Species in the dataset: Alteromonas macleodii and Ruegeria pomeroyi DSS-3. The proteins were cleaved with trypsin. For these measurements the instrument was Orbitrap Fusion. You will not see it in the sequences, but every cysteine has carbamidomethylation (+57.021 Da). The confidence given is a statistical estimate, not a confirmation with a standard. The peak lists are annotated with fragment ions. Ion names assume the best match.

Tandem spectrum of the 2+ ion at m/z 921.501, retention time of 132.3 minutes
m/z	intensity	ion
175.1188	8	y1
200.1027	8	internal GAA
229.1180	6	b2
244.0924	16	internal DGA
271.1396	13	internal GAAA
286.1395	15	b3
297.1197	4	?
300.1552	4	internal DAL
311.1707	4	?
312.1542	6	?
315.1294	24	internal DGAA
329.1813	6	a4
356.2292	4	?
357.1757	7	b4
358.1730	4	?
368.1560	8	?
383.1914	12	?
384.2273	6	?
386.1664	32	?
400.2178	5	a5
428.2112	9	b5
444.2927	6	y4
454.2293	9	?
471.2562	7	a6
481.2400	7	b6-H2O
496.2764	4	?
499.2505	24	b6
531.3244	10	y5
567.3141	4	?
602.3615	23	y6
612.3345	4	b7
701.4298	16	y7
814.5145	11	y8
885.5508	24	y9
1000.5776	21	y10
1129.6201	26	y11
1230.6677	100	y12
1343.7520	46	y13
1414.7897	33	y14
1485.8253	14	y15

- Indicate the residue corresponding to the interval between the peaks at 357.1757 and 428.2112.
  The residue mass of alanine (A) is 71.0371, which matches the gap of 71.0355.

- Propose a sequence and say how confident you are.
  - LDGAAAITEDALVASGLVR	very high

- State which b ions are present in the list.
  b2, b3, b4, b5, b6 and b7.

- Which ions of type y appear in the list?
  y1, y4, y5, y6, y7, y8, y9, y10, y11, y12, y13, y14 and y15.

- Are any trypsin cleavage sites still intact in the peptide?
  It has none.